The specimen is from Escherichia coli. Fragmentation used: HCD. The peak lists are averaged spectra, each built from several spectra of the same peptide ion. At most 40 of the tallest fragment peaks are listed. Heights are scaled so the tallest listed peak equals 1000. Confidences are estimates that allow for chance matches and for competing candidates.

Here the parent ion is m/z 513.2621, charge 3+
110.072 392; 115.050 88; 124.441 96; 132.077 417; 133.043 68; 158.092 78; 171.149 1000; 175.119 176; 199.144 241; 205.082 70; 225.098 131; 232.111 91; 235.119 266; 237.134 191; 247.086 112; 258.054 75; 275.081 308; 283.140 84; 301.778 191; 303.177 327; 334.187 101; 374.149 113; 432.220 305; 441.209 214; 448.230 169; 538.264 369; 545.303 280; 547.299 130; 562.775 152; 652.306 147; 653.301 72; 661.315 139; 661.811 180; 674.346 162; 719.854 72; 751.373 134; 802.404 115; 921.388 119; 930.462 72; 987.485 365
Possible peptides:
1. VVQSHGQQELEGAR | high, 99%
Matched intensity: 54%
Fragment annotation: 110.072: imm. H | 158.092: y1-NH3 | 171.149: a2 | 175.119: y1 | 199.144: b2 | 225.098: int. SH | 303.177: y3 | 432.220: y4 | 545.303: y5 | 562.775: y10^2 | 661.315: y12-H2O^2 | 661.811: y12-NH3^2 | 674.346: y6 | 719.854: y13^2 | 802.404: y7 | 930.462: y8 | 987.485: y9